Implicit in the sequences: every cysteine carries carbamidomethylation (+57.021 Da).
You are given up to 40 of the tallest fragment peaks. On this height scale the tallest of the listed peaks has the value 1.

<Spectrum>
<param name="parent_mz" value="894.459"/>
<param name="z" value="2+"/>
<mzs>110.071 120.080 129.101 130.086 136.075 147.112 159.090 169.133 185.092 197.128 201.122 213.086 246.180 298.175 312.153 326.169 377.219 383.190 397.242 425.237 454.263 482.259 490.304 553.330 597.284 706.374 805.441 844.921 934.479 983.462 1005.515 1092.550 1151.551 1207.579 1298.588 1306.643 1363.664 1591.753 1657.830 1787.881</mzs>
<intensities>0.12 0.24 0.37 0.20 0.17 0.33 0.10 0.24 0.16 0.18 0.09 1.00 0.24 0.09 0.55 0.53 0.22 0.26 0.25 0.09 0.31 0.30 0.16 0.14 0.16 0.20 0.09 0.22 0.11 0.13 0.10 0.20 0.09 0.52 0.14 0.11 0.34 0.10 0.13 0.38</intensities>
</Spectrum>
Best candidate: VPDLGVDSAEVSEIMVK, very strong
Modifications: none; Calculated mass: 1786.9023 Da; Intensity explained: 84%; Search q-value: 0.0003
Peak labels: 147.112: y1 | 246.180: y2 | 377.219: y3 | 490.304: y4 | 706.374: y6 | 805.441: y7 | 934.479: y8 | 1005.515: y9 | 1092.550: y10 | 1207.579: y11 | 1306.643: y12 | 1363.664: y13 | 1591.753: y15 | 844.921: y16++ | 197.128: b2 | 312.153: b3 | 425.237: b4 | 482.259: b5 | 983.462: b10 | 1298.588: b13 | 129.101: y1-H2O | 130.086: y1-NH3 | 1151.551: b12-H2O | 169.133: a2 | 397.242: a4 | 454.263: a5 | 185.092: internal PD-CO | 213.086: internal PD | 326.169: internal PDL | 383.190: internal PDLG | 597.284: internal PDLGVD

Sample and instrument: Protease used: trypsin. These spectra were measured on Q Exactive. Fragment peaks have been charge-reduced to 1+ wherever their charge could be determined.